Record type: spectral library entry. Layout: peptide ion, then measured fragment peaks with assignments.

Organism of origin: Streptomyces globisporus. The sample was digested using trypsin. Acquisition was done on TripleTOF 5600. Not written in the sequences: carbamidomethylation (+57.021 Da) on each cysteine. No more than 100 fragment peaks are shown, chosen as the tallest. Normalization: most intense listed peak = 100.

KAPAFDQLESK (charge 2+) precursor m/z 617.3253
* 70.069/13
* 86.099/100 <imm. L/I>
* 129.104/51 <y1-H2O>
* 131.084/10
* 141.102/7
* 141.109/7
* 159.079/18
* 167.154/18
* 201.130/8
* 210.030/23
* 212.023/12
* 227.177/9
* 229.124/17
* 234.145/13 <y2>
* 254.153/35
* 259.153/5
* 272.161/6
* 275.170/20
* 293.217/5
* 316.175/6
* 317.168/7
* 341.181/9
* 342.200/15
* 342.218/10
* 345.239/10
* 345.266/11
* 359.204/5
* 365.215/6
* 371.189/8 <b7-NH3++>
* 388.250/7
* 388.259/12
* 388.278/6
* 399.263/6
* 401.232/5
* 413.242/8
* 431.196/8
* 483.267/9
* 517.740/7
* 517.754/35
* 517.767/22 <y9++>
* 517.788/6
* 553.282/6 <y10++>
* 557.237/6
* 559.257/5
* 569.266/5
* 574.354/7
* 599.305/9
* 604.335/5 <y5>
* 658.307/6
* 719.334/8
* 733.342/7
* 733.357/12
* 733.384/9
* 733.398/5
* 773.383/5
* 804.385/17
* 804.397/15
* 804.412/29
* 804.424/17
* 804.446/13
* 804.464/11
* 819.388/11
* 866.390/7
* 866.410/15
* 866.433/10 <y7>
* 866.444/7
* 875.405/5
* 875.425/22
* 875.447/22
* 875.463/8
* 875.481/10
* 875.499/5
* 937.431/8
* 937.446/7
* 937.467/11 <y8>
* 962.411/6
* 962.423/10
* 962.445/39
* 962.462/62
* 962.484/53
* 962.532/10
* 962.544/6
* 965.544/5
* 1034.472/22
* 1034.486/18
* 1034.505/32
* 1034.522/15 <y9>
* 1034.535/15
* 1034.550/19
* 1057.481/6
* 1075.545/12
* 1075.591/9
* 1105.531/12
* 1105.585/8
* 1215.584/5
* 1215.620/9
* 1215.665/8
* 1231.598/6
* 1233.490/6
* 1429.825/7
Posterior probability: 99%